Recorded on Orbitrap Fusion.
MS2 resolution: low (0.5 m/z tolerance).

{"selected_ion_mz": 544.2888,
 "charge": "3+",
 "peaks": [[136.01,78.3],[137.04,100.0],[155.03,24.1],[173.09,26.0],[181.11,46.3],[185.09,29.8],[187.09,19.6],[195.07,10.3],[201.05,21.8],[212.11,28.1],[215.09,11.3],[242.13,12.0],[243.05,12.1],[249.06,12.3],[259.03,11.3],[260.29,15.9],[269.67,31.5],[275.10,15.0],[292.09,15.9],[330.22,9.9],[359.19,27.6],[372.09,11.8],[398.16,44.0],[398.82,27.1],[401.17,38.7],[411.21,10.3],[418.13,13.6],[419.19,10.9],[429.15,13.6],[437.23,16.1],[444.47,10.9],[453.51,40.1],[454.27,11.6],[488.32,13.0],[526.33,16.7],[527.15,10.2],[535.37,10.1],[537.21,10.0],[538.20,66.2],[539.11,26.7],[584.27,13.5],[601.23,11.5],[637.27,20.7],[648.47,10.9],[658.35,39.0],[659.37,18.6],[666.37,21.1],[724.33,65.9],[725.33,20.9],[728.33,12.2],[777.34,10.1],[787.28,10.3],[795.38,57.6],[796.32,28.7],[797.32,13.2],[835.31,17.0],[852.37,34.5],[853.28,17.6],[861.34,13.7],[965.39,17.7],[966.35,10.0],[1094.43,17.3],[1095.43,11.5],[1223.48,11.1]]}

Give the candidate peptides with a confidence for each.
K[Label:13C(6)15N(2)]ASLEELQSVHSER[Label:13C(6)15N(4)] (0.99)

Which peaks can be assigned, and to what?
y1 = 185.09, y3++ = 201.05, y3 = 401.17, b11+++ = 411.21, b5 = 537.21, y4 = 538.20, y4 13C = 539.11, y5 = 637.27, b6 = 666.37, y6 = 724.33, y6 13C = 725.33, y7-NH3 = 835.31, y7 = 852.37, y7 13C = 853.28, y8 = 965.39, y8 13C = 966.35, y9 = 1094.43, y9 13C = 1095.43, y10 = 1223.48